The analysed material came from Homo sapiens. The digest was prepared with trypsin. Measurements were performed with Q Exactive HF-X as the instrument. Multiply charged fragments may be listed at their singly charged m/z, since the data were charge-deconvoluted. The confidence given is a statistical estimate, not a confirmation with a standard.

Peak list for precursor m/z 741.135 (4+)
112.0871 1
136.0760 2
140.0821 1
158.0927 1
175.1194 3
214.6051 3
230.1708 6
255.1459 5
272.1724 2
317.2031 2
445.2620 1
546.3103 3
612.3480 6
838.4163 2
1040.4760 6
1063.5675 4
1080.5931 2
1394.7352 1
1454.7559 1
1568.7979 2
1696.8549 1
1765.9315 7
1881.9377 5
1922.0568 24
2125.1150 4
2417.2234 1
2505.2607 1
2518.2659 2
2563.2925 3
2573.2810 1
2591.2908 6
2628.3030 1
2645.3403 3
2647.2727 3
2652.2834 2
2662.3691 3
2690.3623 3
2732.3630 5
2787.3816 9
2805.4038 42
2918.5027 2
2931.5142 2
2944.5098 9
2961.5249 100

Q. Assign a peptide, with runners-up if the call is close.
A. {"(+229.16)-SQTYESDGK(+229.16)NQANPSRQPGSVPR": 0.99}

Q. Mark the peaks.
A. 112.0871 -> immonium R-NH3, 136.0760 -> immonium Y, 158.0927 -> y1-NH3, 175.1194 -> y1, 230.1708 -> cleaved tag, 255.1459 -> y2-NH3, 272.1724 -> y2, 317.2031 -> b1, 445.2620 -> b2, 546.3103 -> b3, 612.3480 -> y6, 838.4163 -> b5, 1040.4760 -> b7, 1063.5675 -> y10-NH3, 1080.5931 -> y10, 1454.7559 -> b9, 1568.7979 -> b10, 1696.8549 -> b11, 1881.9377 -> b13, 1922.0568 -> y16, 2563.2925 -> a20, 2573.2810 -> b20-H2O, 2591.2908 -> b20, 2628.3030 -> y22-NH3, 2645.3403 -> y22, 2662.3691 -> a21, 2690.3623 -> b21, 2961.5249 -> parent

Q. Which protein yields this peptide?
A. Disintegrin and metalloproteinase domain-containing protein 9 (ADAM9, Q13443), residues 733 to 755.

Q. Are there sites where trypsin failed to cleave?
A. 2 found, after K9 and R16.

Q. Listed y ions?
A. y1, y2, y6, y10, y16 and y22.